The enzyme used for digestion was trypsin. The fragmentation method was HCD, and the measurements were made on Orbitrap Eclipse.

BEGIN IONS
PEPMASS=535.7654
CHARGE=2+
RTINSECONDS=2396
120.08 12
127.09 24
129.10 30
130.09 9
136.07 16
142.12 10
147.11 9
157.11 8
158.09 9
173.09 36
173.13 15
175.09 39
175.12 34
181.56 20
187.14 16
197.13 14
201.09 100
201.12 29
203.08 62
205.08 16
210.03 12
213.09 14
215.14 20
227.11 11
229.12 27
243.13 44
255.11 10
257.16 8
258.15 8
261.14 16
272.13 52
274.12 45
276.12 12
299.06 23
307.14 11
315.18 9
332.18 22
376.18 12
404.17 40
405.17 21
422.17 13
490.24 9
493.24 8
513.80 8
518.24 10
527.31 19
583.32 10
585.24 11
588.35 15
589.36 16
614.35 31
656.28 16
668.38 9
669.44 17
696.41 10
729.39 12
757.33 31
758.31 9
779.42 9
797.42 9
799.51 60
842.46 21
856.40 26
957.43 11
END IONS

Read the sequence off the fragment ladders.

The uncharged mass of the precursor at m/z 535.7654 (2+) is 1069.516 Da.

y series from the C-terminal end, starting value H2O + H+ (19.018):
y1 147.11: +128.09 = K
y 307.14: +160.03 = maybe C(+57.02)
y 422.17: +115.03 = D
y 585.24: +163.07 = Y
y 656.28: +71.04 = A
y 757.33: +101.05 = T
y 856.40: +99.07 = V
MH+ exceeds the last y ion by 214.12, corresponding to perhaps L/I + T (order unknown)

The steps fix (214.12 Da)VTAYD(160.03 Da)K, where a mass stands for residues that they leave open.

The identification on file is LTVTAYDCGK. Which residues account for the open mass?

- LT: calculated 214.132, observed 214.12
- CG: calculated 160.031, observed 160.03
Peptide mass: 1069.511 Da (calculated).

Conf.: very high
Identified fragments: 129.10: y1-H2O+, 130.09: y1-NH3+, 136.07: immonium Y, 147.11: y1+, 187.14: a2+, 197.13: b2-H2O+, 215.14: b2+, 307.14: y3+, 404.17: y4-H2O+, 422.17: y4+, 585.24: y5+, 656.28: y6+, 757.33: y7+, 856.40: y8+, 957.43: y9+